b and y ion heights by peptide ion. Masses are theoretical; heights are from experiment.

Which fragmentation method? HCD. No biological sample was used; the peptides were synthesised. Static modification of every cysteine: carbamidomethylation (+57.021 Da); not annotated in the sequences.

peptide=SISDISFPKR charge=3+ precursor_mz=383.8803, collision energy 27
175.119	118	y1
200.637	23	y3++
201.123	290	b2
274.171	48	y4++
288.155	38	b3
303.214	19	y2
317.687	118	y5++
374.229	355	y6++
400.267	469	y3
403.182	81	b4
431.743	136	y7++
475.259	833	y8++
531.801	19	y9++
547.335	328	y4
634.367	999	y5
747.451	200	y6
862.478	33	y7
949.510	13	y8

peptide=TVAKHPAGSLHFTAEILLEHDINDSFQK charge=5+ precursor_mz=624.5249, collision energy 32
147.113	906	y1
201.123	999	b2
272.160	244	b3
275.171	264	y2
367.205	404	b11+++
369.674	58	y6++
400.255	135	b4
416.228	259	b12+++
422.240	162	y3
425.233	76	b9++
449.910	160	b13+++
473.589	82	b14+++
481.775	125	b10++
509.272	455	y4
537.314	242	b5
550.304	426	b11++
552.259	554	y9++
591.300	114	y15+++
623.838	105	b12++
624.983	426	y16+++
673.323	231	y11++
709.881	257	b14++
719.692	139	y18+++
729.865	230	y12++
756.731	160	b21+++
757.387	961	y19+++
762.426	177	b8
774.402	478	b15++
786.397	217	y20+++
786.407	217	y13++
805.404	161	y21+++
830.944	209	b16++
832.440	102	b23+++
850.928	189	y14++
851.426	445	y7
861.434	612	y23+++
886.447	365	y15++
887.486	246	b17++
936.971	276	y16++
966.453	334	y8
1010.505	175	y17++
1103.512	193	y9

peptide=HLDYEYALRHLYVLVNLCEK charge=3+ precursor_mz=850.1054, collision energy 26
147.113	128	y1
251.150	623	b2
276.155	38	y2
366.177	143	b3
436.186	52	y3
529.241	39	b4
549.270	33	y4
581.288	88	b9++
658.283	49	b5
663.313	133	y5
706.359	276	b11++
762.381	106	y6
787.891	178	b12++
828.966	32	y13++
837.425	250	b13++
864.485	44	y14++
875.466	198	y7
893.967	152	b14++
943.502	151	b15++
946.017	160	y15++
974.534	54	y8
1000.523	116	b16++
1010.538	114	y16++
1057.065	112	b17++
1092.070	244	y17++
1149.583	999	y18++
1201.602	54	b19++
1206.125	386	y19++

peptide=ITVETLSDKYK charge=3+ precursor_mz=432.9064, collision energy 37
147.113	272	y1
215.139	516	b2
310.176	666	y2
320.669	37	y5++
377.211	45	y6++
427.735	42	y7++
438.271	638	y3
443.250	29	b4
492.256	25	y8++
541.790	13	y9++
544.298	11	b5
553.298	313	y4
640.330	999	y5
753.414	375	y6
854.462	553	y7
983.504	484	y8
1082.573	22	y9

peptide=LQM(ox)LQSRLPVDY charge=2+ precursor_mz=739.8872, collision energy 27
182.081	276	y1
242.150	782	b2
297.108	326	y2
389.185	602	b3
396.177	33	y3
437.234	150	b7++
493.229	717	y4
493.776	269	b8++
502.269	171	b4
542.303	171	b9++
591.837	283	b10++
606.313	125	y5
619.316	65	y10++
630.328	113	b5
649.350	365	b11++
683.345	121	y11++
717.360	65	b6
762.414	187	y6
849.446	535	y7
873.461	343	b7
977.505	542	y8
986.545	999	b8
1090.589	492	y9
1182.666	202	b10
1237.625	764	y10
1297.693	75	b11

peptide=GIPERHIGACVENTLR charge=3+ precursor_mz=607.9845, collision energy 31
171.113	54	b2
175.119	52	y1
288.203	10	y2
345.688	50	b6++
446.221	9	y7++
503.294	64	y4
546.274	28	b10++
632.336	136	y5
690.368	61	b6
713.373	53	y12++
731.405	101	y6
777.894	46	y13++
803.452	10	b7
826.420	999	y14++
891.435	65	y7
931.511	10	b9
962.472	32	y8
1019.494	109	y9
1132.578	13	y10
1269.637	9	y11

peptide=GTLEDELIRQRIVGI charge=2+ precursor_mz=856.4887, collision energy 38
132.102	51	y1
159.076	115	b2
189.123	135	y2
272.160	58	b3
288.192	66	y3
401.203	59	b4
421.272	41	y7++
477.814	159	y8++
516.230	61	b5
534.356	296	y9++
557.377	103	y5
598.877	999	y10++
645.273	62	b6
685.436	190	y6
712.896	61	b12++
720.912	81	y12++
758.357	65	b7
762.431	63	b13++
777.454	77	y13++
790.941	183	b14++
827.978	32	y14++
841.537	33	y7
871.441	23	b8
954.621	22	y8
1027.542	80	b9
1155.600	42	b10
1424.786	55	b12

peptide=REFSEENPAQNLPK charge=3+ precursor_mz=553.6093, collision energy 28
147.113	40	y1
244.166	272	y2
286.151	35	b2
325.151	14	b5++
335.698	11	y6++
357.250	33	y3
384.224	999	y7++
389.672	28	b6++
433.219	144	b3
441.246	65	y8++
446.693	52	b7++
471.293	73	y4
495.220	31	b8++
520.251	181	b4
530.738	13	b9++
594.768	11	b10++
599.351	288	y5
649.294	433	b5
651.789	29	b11++
670.388	248	y6
708.331	40	b12++
767.441	813	y7
778.337	553	b6
881.484	76	y8
892.380	567	b7
1010.527	15	y9
1060.469	20	b9
1302.571	7	b11

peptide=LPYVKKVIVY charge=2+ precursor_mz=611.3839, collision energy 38
182.081	999	y1
211.144	452	b2
281.150	666	y2
374.207	281	b3
414.771	545	b7++
473.276	135	b4
506.315	117	y8++
554.842	576	y9++
601.371	113	b5
621.397	149	y5
729.466	166	b6
749.492	248	y6
828.534	717	b7
848.560	241	y7
941.618	162	b8
1011.624	144	y8

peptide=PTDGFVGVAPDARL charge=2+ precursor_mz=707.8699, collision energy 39
132.102	4	y1
199.108	152	b2
288.203	41	y2
314.135	239	b3
359.240	999	y3
371.156	225	b4
474.267	21	y4
518.225	93	b5
571.320	120	y5
617.293	15	b6
642.357	161	y6
674.314	13	b7
741.425	57	y7
773.383	3	b8
798.447	448	y8
897.515	236	y9
1044.584	42	y10
1101.605	121	y11
1216.632	95	y12
1283.638	2	b13
1317.680	66	y13

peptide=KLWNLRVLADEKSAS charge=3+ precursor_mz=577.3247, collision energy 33
106.050	304	y1
177.087	311	y2
242.186	413	b2
264.119	102	y3
392.214	162	y4
406.250	74	b6++
428.266	49	b3
512.327	73	b8++
521.257	274	y5
538.291	67	y10++
542.309	270	b4
547.845	82	b9++
594.833	82	y11++
605.359	451	b10++
636.284	100	y6
651.854	254	y12++
669.880	451	b11++
707.321	140	y7
733.928	349	b12++
744.894	999	y13++
777.444	137	b13++
801.436	614	y14++
1338.753	154	b11

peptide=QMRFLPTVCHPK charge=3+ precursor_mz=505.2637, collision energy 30
147.113	225	y1
244.166	746	y2
282.142	137	b4++
338.684	149	b5++
381.224	183	y3
387.210	215	b6++
416.207	139	b3
419.716	761	y7++
437.734	36	b7++
541.255	572	y4
563.276	613	b4
640.324	593	y5
676.360	999	b5
684.339	66	b11++
693.363	272	y11++
741.371	755	y6
838.424	925	y7
874.460	152	b7

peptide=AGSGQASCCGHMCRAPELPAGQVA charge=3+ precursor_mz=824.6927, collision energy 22
189.123	278	y2
374.203	19	y4
401.178	22	b5
472.215	20	b6
542.293	184	y6
655.377	23	y7
796.303	28	b15++
909.350	54	b17++
957.416	69	y17++
965.892	442	b18++
1000.932	50	y18++
1014.419	20	b19++
1036.450	68	y19++
1049.937	140	b20++
1078.448	155	b21++
1142.477	999	b22++